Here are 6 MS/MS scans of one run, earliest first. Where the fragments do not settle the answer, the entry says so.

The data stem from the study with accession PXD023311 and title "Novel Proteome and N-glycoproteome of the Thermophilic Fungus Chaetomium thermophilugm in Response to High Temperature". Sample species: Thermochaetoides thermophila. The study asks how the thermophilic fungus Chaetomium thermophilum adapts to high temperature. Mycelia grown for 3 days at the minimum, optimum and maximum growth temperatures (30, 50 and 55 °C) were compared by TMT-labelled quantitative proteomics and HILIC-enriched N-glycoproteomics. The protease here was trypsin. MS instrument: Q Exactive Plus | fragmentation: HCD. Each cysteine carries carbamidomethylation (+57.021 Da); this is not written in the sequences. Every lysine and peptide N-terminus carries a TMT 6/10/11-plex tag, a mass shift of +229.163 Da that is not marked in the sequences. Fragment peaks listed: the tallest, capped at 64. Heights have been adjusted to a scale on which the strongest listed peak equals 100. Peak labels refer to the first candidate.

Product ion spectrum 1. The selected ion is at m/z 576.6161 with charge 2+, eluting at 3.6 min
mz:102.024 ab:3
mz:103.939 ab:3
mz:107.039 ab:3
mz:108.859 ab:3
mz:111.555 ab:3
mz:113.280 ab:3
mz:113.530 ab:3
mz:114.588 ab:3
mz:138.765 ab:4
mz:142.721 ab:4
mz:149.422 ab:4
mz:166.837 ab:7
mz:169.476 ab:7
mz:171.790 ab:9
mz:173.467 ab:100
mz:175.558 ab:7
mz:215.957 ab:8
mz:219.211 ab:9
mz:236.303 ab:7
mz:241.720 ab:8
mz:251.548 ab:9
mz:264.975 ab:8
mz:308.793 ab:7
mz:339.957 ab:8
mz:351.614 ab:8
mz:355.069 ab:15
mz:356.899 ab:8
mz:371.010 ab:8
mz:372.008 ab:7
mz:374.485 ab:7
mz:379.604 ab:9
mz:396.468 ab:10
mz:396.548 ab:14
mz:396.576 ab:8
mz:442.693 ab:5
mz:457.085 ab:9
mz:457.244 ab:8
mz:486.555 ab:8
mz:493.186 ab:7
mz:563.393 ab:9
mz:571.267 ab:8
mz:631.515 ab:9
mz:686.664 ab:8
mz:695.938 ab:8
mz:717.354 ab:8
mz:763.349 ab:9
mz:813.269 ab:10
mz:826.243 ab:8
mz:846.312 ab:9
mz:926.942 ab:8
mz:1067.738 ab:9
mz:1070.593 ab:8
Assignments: no assignments
Rank 1: unknown

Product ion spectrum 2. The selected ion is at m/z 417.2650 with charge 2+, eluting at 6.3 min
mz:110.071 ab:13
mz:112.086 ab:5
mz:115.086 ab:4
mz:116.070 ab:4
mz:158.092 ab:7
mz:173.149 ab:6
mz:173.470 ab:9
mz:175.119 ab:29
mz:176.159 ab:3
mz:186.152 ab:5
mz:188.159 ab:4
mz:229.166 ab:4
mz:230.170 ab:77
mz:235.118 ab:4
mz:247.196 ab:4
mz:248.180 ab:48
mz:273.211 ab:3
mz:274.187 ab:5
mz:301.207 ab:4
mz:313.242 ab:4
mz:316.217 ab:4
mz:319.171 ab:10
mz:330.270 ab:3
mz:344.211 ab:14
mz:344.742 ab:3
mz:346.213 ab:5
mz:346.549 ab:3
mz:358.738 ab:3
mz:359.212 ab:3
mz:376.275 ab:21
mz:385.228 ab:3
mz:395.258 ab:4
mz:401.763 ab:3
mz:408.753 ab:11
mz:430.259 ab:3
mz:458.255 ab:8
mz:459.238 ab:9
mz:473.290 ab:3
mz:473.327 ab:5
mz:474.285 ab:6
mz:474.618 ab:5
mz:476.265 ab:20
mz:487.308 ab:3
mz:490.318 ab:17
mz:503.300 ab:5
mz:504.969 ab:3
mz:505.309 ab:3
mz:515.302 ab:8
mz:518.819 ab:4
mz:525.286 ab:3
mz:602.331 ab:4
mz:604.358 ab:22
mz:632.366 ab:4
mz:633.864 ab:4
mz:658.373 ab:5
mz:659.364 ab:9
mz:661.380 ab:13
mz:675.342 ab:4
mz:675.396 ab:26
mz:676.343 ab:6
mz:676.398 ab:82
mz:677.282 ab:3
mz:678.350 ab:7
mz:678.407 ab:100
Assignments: no assignments
Rank 1: unassigned

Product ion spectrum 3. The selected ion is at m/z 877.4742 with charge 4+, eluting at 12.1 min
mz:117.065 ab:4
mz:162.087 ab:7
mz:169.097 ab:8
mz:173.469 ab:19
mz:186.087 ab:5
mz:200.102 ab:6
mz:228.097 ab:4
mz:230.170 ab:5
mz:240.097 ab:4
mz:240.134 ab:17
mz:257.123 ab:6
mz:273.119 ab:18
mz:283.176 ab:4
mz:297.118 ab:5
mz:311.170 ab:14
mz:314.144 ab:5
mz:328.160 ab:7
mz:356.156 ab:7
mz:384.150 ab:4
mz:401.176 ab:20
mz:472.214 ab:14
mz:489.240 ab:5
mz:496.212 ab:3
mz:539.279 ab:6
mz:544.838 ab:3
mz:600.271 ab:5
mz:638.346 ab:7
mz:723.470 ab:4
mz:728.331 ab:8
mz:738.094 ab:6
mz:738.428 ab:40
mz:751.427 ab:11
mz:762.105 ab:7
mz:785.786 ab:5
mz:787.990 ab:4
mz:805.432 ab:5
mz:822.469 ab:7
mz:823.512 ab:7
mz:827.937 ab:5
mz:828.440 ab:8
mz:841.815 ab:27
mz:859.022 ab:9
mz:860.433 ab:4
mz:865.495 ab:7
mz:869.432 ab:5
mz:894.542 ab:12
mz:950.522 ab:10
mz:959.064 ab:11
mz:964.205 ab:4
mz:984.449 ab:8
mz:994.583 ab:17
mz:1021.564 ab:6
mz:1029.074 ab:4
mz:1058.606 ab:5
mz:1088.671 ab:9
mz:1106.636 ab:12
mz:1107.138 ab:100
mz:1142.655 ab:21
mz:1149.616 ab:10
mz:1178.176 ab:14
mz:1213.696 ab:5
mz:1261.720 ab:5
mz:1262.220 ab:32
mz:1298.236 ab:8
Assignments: no assignments
Rank 1: no peptide assigned

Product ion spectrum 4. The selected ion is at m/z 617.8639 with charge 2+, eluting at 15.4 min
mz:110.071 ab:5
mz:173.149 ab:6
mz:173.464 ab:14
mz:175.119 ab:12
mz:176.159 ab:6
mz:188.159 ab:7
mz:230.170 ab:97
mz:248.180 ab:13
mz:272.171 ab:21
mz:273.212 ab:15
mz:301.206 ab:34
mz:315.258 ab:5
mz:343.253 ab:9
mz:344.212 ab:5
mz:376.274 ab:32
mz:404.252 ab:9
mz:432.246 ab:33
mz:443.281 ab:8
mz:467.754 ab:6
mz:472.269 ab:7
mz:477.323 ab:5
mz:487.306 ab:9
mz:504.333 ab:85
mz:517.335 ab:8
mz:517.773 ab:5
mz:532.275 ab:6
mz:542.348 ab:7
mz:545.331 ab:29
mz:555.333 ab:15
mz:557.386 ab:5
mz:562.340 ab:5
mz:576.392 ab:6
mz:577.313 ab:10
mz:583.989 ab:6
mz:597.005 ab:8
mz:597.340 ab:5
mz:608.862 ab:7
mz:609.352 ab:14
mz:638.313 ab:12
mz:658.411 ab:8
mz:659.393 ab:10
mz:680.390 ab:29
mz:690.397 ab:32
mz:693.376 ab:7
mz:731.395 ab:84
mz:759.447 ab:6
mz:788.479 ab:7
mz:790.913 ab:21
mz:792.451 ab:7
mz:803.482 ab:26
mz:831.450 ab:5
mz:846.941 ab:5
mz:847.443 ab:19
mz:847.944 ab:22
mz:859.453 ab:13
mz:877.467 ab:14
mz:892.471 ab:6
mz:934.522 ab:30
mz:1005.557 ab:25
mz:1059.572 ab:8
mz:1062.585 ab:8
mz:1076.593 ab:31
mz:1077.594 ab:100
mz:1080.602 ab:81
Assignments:
376.274  y1 +K
504.333  y2 +Q
690.397  y4 +AD
803.482  y5 +L
934.522  y6 +M
301.206  b1 +A
432.246  b2 +M
545.331  b3 +L
731.395  b5 +AD
859.453  b6 +Q
487.306  y2-NH3
273.212  a1
404.252  a2
517.335  a3
608.862  p-H2O++
609.352  p-NH3++
230.170  cleaved tag
Rank 1: AMLADQK
How sure: toss-up, 50%
Next best: something unlisted - toss-up, 50%

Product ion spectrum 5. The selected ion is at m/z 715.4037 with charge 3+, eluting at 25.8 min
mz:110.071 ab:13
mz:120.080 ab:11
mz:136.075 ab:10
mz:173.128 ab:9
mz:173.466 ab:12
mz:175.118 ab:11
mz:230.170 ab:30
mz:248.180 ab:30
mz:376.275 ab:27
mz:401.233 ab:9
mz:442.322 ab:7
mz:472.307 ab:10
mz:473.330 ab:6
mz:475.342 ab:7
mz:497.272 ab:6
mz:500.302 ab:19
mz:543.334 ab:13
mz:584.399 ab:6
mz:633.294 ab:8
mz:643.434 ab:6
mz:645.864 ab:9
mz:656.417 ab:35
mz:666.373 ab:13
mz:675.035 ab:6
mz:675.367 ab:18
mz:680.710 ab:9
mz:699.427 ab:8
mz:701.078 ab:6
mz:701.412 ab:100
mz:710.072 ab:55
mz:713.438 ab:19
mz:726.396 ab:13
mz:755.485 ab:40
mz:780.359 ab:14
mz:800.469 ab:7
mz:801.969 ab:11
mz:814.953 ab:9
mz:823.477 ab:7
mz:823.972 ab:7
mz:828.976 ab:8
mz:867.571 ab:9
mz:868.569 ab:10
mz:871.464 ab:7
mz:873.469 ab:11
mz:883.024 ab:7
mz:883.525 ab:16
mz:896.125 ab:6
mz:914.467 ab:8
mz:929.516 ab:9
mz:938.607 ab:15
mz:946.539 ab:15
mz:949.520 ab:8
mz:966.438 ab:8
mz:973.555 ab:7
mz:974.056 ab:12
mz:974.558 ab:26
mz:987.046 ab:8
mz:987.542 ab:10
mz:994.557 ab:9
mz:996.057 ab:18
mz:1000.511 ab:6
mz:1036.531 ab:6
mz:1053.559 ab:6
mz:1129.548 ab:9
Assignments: no assignments
Rank 1: unidentified

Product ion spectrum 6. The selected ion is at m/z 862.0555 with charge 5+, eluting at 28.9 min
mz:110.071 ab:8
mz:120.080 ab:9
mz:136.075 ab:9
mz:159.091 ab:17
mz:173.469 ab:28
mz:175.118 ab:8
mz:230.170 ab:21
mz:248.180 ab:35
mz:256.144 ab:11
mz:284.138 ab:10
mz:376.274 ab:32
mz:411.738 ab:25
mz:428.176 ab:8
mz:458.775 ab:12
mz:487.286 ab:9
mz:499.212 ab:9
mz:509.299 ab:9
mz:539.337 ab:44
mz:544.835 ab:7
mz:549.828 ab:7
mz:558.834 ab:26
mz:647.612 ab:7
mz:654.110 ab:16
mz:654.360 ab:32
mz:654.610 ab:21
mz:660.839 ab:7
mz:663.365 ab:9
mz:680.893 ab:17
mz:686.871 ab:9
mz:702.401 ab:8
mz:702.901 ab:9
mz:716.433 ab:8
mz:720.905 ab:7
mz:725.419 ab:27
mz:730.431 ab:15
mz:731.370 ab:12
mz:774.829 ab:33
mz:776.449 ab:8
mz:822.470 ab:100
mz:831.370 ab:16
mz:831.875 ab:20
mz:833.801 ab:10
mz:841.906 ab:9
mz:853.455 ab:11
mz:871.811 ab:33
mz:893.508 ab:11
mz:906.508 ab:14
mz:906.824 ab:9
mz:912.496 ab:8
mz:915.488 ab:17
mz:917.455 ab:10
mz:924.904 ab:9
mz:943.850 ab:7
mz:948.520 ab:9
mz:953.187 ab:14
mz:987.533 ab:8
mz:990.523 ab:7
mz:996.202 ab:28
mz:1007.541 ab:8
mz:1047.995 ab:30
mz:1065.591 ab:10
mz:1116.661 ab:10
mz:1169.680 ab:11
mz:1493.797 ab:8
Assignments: no assignments
Rank 1: no confident match